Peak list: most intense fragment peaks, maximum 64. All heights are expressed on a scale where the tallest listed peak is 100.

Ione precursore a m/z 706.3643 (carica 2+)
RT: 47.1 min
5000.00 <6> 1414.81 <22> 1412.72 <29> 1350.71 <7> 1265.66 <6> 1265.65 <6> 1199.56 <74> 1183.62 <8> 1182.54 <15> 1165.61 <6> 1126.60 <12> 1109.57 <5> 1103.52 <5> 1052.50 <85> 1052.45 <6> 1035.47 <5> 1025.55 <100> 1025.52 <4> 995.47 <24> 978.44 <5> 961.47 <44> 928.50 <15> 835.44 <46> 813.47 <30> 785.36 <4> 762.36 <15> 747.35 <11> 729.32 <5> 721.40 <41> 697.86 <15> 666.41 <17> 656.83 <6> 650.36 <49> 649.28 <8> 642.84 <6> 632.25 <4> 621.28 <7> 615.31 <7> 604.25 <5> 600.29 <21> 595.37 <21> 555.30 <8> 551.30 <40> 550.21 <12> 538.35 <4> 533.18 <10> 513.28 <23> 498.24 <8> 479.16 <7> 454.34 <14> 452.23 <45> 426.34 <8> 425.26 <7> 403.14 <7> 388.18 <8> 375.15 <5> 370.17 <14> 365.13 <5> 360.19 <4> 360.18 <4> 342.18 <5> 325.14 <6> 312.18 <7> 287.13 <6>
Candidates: {"VIFGC[Carbamidomethyl]NAVVYNR": 0.99}
Calculated mass: 1410.7078 Da | Precursor error: +4.4 ppm | Observed mass: 1410.714 Da | Residues the ladder does not order: Y10-R12
Peak assignments: y9 = 1052.50, y10 = 1199.56, y5 = 650.36, y7 = 835.44, y3 = 452.23, y6 = 721.40, y4 = 551.30, y8 = 995.47, y10(2+) = 600.29, y10-NH3 = 1182.54, b7 = 762.36, y8(2+) = 498.24, int(GC[Carbamidomethyl]NA) = 403.14, y11(2+) = 656.83, y8-NH3 = 978.44, y9-NH3 = 1035.47, int(FGC[Carbamidomethyl]) = 365.13

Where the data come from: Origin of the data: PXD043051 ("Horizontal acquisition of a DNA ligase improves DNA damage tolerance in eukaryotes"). The sample originates from Adineta vaga. Sample conditions: material: whole animal soluble protein extract. Digestion of the proteins employed trypsin. The peptides were measured on timsTOF Pro.